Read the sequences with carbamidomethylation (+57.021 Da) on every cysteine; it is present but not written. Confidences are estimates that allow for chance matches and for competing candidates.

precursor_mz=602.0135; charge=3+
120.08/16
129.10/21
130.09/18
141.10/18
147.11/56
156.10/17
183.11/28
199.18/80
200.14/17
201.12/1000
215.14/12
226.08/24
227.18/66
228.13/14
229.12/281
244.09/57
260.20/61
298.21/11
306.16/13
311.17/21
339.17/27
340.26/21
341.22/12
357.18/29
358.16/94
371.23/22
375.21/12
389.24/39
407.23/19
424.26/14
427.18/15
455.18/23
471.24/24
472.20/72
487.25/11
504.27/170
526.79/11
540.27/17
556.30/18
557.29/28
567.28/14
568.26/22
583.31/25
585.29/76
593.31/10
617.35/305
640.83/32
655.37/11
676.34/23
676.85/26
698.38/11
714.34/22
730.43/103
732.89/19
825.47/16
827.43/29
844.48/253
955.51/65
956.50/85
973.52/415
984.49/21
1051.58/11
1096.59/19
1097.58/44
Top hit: LIILAN[Deamidated]GGPEGLVHIMR [fairly confident]
Mods: deamidation on N6; Calculated mass: 1803.0077 Da; Matched intensity: 9%; Cleavages seen: 10 of 16; Neutral mass: 1803.019 Da; Order not fixed by the main ion series: P9-E10, G11-L12, H14-I15, M16-R17
Fragment annotation: {"y2+ +MR": 306.16, "y4+ +HI": 556.30, "y5+ +V": 655.37, "y7+ +GL": 825.47, "y9+ +PE": 1051.58, "y11++ +GG": 583.31, "y12++ +N[Deamidated]": 640.83, "y13++ +A": 676.34, "y14++ +L": 732.89, "b2+ +LI": 227.18, "b3+ +I": 340.26, "a2+": 199.18, "y13++ isotope": 676.85}

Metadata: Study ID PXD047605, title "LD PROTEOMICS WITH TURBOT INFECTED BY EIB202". Source organism: Scophthalmus maximus. The sample: material: liver lipid droplets; time: 48 hours post-injection; treatment: PBS injection (control). Peptides were produced with trypsin as the protease. Note that the data were acquired on Q Exactive HF with HCD fragmentation.